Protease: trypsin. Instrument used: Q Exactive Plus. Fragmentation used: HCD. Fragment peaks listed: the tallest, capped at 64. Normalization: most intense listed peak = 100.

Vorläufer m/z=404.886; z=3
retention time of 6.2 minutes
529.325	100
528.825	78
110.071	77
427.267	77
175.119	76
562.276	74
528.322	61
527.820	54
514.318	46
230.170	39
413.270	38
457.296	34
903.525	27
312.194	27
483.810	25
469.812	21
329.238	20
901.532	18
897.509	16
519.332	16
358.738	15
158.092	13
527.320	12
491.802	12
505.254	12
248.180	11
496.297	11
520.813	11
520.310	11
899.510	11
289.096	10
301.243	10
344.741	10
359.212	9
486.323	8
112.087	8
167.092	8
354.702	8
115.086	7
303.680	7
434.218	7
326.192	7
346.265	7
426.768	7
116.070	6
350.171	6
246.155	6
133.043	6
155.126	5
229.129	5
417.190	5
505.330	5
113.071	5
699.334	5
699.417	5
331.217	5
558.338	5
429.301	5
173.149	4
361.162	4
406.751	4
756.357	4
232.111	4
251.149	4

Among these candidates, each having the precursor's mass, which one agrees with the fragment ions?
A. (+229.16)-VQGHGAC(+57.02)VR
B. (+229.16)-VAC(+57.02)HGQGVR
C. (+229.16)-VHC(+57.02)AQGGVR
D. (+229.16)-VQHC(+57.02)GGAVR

(+229.16)-VQGHGAC(+57.02)VR, option A. Matches among the b and y ions: 12 for A, 2 for B, 2 for C and 4 for D.

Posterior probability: 99%
Ions assigned:
- y(1), 175.119
- y(3), 434.218
- y(4), 505.254
- y(5), 562.276
- y(6), 699.334
- y(6)²⁺, 350.171
- y(7), 756.357
- b(1), 329.238
- b(2), 457.296
- b(3), 514.318
- b(4)²⁺, 326.192
- b(5)²⁺, 354.702
- y(1)-NH3, 158.092
- y(3)-NH3, 417.190
- a(1), 301.243
- a(2), 429.301
- a(3), 486.323
- internal-GAC(+57.02), 289.096
- imm(H), 110.071
- imm(R-NH3), 112.087
- imm(C(cam)), 133.043
- tag ion, 230.170